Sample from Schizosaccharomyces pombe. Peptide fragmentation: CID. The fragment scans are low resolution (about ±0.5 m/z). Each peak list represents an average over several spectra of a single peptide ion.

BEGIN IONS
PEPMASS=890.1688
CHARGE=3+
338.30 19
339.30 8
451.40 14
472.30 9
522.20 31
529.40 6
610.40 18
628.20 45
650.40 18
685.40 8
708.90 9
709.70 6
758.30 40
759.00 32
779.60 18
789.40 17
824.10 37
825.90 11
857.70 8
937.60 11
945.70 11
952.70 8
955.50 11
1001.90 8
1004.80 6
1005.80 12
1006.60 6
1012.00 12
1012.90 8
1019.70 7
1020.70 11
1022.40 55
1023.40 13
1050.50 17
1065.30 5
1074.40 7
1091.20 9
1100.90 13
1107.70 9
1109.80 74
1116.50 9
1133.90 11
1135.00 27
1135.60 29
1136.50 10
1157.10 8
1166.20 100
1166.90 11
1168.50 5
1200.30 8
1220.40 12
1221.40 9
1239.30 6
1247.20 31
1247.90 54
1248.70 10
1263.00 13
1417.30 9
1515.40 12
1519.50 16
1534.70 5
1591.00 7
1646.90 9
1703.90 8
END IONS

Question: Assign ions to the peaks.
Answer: 338.30 y2, 451.40 y3, 472.30 b5, 522.20 y4, 529.40 b6, 628.20 b7, 650.40 y5, 708.90 b15-H2O^2, 758.30 b16-H2O^2, 779.60 y6, 824.10 b17^2, 857.70 y15-H2O^2, 937.60 b10, 945.70 b19^2, 1022.40 y8, 1023.40 y8 isotope, 1050.50 b11, 1065.30 b21-H2O^2, 1074.40 b21^2, 1107.70 b12, 1109.80 b22^2, 1135.60 y9, 1136.50 y9 isotope, 1157.10 b23-H2O^2, 1166.20 b23^2, 1200.30 y22^2, 1247.90 b24^2, 1646.90 b17

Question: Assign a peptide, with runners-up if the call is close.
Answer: VGLDSGVPVILGLLTVLNEEQALYR
Estimated confidence: 0.99